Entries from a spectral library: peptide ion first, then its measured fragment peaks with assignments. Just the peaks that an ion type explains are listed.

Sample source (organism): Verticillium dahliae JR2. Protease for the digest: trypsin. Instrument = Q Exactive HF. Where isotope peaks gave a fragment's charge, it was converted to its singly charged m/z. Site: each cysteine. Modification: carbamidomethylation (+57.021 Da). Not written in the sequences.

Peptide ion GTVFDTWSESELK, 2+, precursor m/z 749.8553
120.081 354 immonium F
129.102 242 y(1)-H2O
130.086 35 y(1)-NH3
141.066 126 b(2)-H2O
147.112 122 y(1)
159.076 115 b(2)
159.091 71 immonium W
173.129 114 internal TV-CO
201.124 113 internal TV
217.081 119 internal DT
219.150 151 internal VF-CO
240.134 638 b(3)-H2O
247.142 35 internal VF
258.145 164 b(3)
260.197 208 y(2)
263.104 68 internal FD
304.112 44 internal SES
362.172 43 internal VFD
364.152 67 internal FDT
371.229 58 y(3)-H2O
476.273 297 y(4)
605.311 153 y(5)
692.348 522 y(6)
878.432 297 y(7)
961.459 36 y(8)-H2O
979.473 515 y(8)
1076.482 70 y(9)-H2O
1094.500 819 y(9)
1223.554 122 y(10)-H2O
1241.569 999 y(10)
1340.631 48 y(11)
How sure: 0.99

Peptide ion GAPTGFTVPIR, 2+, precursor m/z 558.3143
86.097 157 immonium L/I
101.072 62 a(2)
120.081 50 immonium F
129.066 60 b(2)
171.113 344 internal PT-CO
175.118 53 y(1)
181.097 65 internal PT-H2O
199.108 322 internal PT
366.179 55 b(5)-H2O
368.227 82 y(3)-NH3
385.256 323 y(3)
484.323 52 y(4)
494.285 100 y(9)^2
585.372 379 y(5)
732.439 184 y(6)
789.461 999 y(7)
890.511 520 y(8)
987.565 65 y(9)
How sure: 0.99

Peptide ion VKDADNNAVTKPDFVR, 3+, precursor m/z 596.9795
159.077 33 internal DA-CO
175.120 109 y(1)
187.072 52 internal DA
211.144 13 b(2)-NH3
212.140 24 internal TK-H2O
213.088 13 internal PD
228.171 60 b(2)
229.094 12 internal NN
230.078 11 internal DN
230.150 69 internal TK
274.188 14 y(2)
300.131 27 internal NNA
302.097 22 internal DAD
343.198 40 b(3)
344.120 14 internal DNN
360.155 15 internal PDF
379.178 27 b(7)^2
421.256 239 y(3)
536.283 48 y(4)
616.310 46 y(5)-NH3
633.337 999 y(5)
757.348 49 b(7)
761.426 197 y(6)
811.364 24 b(8)-NH3
828.386 104 b(8)
845.437 97 y(15)^2
862.479 710 y(7)
927.446 12 b(9)
961.549 309 y(8)
1032.582 117 y(9)
1146.621 73 y(10)
1260.676 84 y(11)
1375.703 96 y(12)
1446.736 185 y(13)
1544.742 132 y(14)-NH3
1561.762 692 y(14)
1672.832 46 y(15)-NH3
1689.857 173 y(15)
How sure: 0.99

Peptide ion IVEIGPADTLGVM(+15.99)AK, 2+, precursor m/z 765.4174
127.087 26 internal GP-CO
129.102 46 y(1)-H2O
147.113 34 y(1)
155.081 45 internal GP
169.097 46 internal PA
171.113 28 internal IG
185.165 763 a(2)
197.129 139 internal TL-H2O
201.124 77 y(2)-NH3
213.160 999 b(2)
215.139 180 internal TL
225.123 80 internal EI-H2O
229.118 189 internal VE
243.134 43 internal EI
284.122 72 internal PAD
300.154 84 internal EIG
301.186 44 y(3)-CH4SO
314.206 38 a(3)
341.144 77 internal GPAD
342.202 833 b(3)
365.186 170 y(3)
371.226 33 internal TLGV
399.224 102 internal VEIG
457.276 121 y(5)-CH4SO
509.765 81 y(10)^2
521.275 258 y(5)
538.275 35 y(11)^2
555.275 33 internal PADTLG
634.356 109 y(6)
671.408 83 y(7)-CH4SO
735.408 202 y(7)
786.436 30 y(8)-CH4SO
850.438 152 y(8)
921.465 83 y(9)
954.523 310 y(10)-CH4SO
1011.546 490 y(11)-CH4SO
1018.524 383 y(10)
1057.539 27 y(11)-H2O
1075.546 805 y(11)
1124.627 111 y(12)-CH4SO
1188.630 198 y(12)
How sure: 0.99

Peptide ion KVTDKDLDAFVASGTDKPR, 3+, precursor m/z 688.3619
173.129 47 internal VT-CO
175.119 66 y(1)
201.124 48 internal VT
219.113 23 internal AF
219.150 45 internal FV-CO
226.154 20 internal KP
247.144 79 internal FV
272.172 85 y(2)
337.186 42 y(6)^2
380.704 50 y(7)^2
400.268 249 y(3)
444.245 50 b(4)
484.759 25 b(9)-H2O^2
493.762 40 b(9)^2
515.293 44 y(4)
616.336 99 y(5)
673.363 257 y(6)
743.373 19 y(7)-NH3
760.397 584 y(7)
810.416 19 y(15)^2
813.417 102 y(8)-H2O
831.433 999 y(8)
915.480 67 b(8)
918.468 75 y(17)^2
930.499 229 y(9)
968.499 69 b(9)-H2O
986.520 108 b(9)
1077.564 117 y(10)
1105.590 222 a(10)
1133.584 312 b(10)
1263.618 18 y(12)
1376.730 799 y(13)
How sure: 0.99